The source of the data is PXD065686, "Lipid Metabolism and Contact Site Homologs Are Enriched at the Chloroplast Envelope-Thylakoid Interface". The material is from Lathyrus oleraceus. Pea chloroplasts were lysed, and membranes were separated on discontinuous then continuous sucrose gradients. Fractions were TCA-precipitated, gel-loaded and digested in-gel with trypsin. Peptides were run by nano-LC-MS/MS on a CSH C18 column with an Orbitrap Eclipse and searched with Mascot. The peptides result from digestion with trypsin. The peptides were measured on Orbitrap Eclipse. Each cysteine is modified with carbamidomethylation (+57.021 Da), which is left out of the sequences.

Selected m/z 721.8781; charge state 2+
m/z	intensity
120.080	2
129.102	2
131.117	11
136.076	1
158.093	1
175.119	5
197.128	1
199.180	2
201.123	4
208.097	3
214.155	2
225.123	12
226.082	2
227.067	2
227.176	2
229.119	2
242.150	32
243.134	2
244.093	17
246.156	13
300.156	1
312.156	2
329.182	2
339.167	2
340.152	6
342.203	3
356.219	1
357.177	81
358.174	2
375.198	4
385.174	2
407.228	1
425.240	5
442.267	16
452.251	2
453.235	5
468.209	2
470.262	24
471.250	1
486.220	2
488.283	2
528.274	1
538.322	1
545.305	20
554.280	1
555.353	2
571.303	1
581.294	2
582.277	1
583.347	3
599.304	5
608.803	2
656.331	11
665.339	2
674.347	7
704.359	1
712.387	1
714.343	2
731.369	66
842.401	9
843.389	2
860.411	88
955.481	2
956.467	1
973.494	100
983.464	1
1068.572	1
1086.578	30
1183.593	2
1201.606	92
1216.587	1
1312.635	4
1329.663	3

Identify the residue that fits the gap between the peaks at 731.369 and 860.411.
The gap equals 129.042 and corresponds to glutamate (E), which has a residue mass of 129.043.

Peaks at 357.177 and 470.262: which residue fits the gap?
A difference of 113.085 is observed; it matches leucine or isoleucine (L/I), residue mass 113.084.

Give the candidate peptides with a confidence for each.
IQDIIEGEGLEAR, confident

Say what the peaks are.
158.09 (y_1-NH3) | 175.12 (y_1) | 199.18 (int. II-CO) | 201.12 (int. DI-CO) | 214.16 (a_2) | 225.12 (b_2-NH3) | 227.18 (int. II) | 229.12 (int. DI) | 242.15 (b_2) | 243.13 (int. IE) | 244.09 (int. QD) | 246.16 (y_2) | 300.16 (int. IEG) | 329.18 (a_3) | 339.17 (b_3-H2O) | 340.15 (b_3-NH3) | 342.20 (int. DII) | 356.22 (int. IIE) | 357.18 (b_3) | 358.17 (y_3-NH3) | 375.20 (y_3) | 442.27 (a_4) | 452.25 (b_4-H2O) | 453.24 (b_4-NH3) | 470.26 (b_4) | 488.28 (y_4) | 528.27 (y_5-NH3) | 545.31 (y_5) | 555.35 (a_5) | 583.35 (b_5) | 656.33 (y_6-H2O) | 665.34 (y_12++) | 674.35 (y_6) | 712.39 (b_6) | 714.34 (y_7-NH3) | 731.37 (y_7) | 842.40 (y_8-H2O) | 843.39 (y_8-NH3) | 860.41 (y_8) | 955.48 (b_9) | 956.47 (y_9-NH3) | 973.49 (y_9) | 1086.58 (y_10) | 1183.59 (y_11-H2O) | 1201.61 (y_11) | 1312.64 (y_12-NH3) | 1329.66 (y_12)

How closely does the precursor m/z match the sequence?
We calculate m/z 721.8779, so the error is +0.3 ppm.

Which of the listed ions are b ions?
b2, b3, b4, b5, b6 and b9.

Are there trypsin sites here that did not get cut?
Missed cleavages: none.